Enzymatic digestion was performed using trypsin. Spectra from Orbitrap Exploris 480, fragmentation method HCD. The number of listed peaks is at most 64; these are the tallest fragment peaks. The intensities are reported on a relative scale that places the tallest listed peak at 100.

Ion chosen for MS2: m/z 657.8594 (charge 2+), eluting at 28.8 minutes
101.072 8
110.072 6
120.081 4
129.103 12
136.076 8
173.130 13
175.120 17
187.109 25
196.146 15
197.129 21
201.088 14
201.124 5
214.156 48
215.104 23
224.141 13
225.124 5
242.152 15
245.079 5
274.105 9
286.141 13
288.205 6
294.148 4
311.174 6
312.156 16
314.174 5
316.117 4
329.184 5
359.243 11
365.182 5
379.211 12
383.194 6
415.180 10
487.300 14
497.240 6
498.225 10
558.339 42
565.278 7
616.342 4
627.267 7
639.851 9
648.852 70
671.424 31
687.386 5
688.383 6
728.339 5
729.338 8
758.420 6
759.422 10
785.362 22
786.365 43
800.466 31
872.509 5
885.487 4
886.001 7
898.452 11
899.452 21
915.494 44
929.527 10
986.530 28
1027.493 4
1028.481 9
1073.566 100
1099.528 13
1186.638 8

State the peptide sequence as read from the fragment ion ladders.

The precursor is at m/z 657.8594, its charge is 2+, and its neutral mass is 1313.704 Da.

y ions in order from the C-terminus, measured from water plus a proton (19.018):
y1 175.120: +156.102 = R
y2 288.205: +113.085 = L/I
y3 359.243: +71.038 = A
y4 487.300: +128.057 = Q
y5 558.339: +71.039 = A
y6 671.424: +113.085 = L/I
y7 800.466: +129.042 = E
y8 915.494: +115.028 = D
y9 986.530: +71.036 = A
y10 1073.566: +87.036 = S
Final y -> MH+: 241.15 = a mass that would fit L/I + Q

Reading the b ions from the N-terminus, with a proton (1.007) as the start:
b2 242.152: +241.145 = a mass that would fit L/I + Q
b3 329.184: +87.032 = S

Partial sequence: [gap 241.145]SADELAQALR. Leu and Ile weigh the same, so both are written L.

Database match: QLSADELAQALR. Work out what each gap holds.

QL weighs 241.143, for the gap of 241.145.
Calculated mass 1313.694 Da; observed 1313.704 Da.

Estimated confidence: very strong, 99%
Assignments:
175.120,y1 +R
288.205,y2 +L
359.243,y3 +A
487.300,y4 +Q
558.339,y5 +A
671.424,y6 +L
800.466,y7 +E
915.494,y8 +D
986.530,y9 +A
1073.566,y10 +S
242.152,b2 +QL
329.184,b3 +S
224.141,b2-H2O
225.124,b2-NH3
311.174,b3-H2O
312.156,b3-NH3
383.194,b4-NH3
497.240,b5-H2O
498.225,b5-NH3
627.267,b6-NH3
101.072,a1
214.156,a2
648.852,prec-H2O++
173.130,int(LS-CO)
201.124,int(LS)
245.079,int(DE)
274.105,int(SAD)
314.174,int(ELA)
316.117,int(ADE)
Apparently also in the isolation window: DVAELGYADFGR, charge 2, m/z 656.82; its peaks: b2 215.104, b3 286.141, y3 379.211, y5 565.278, y6 728.339, y7 785.362, y8 898.452, y9 1027.493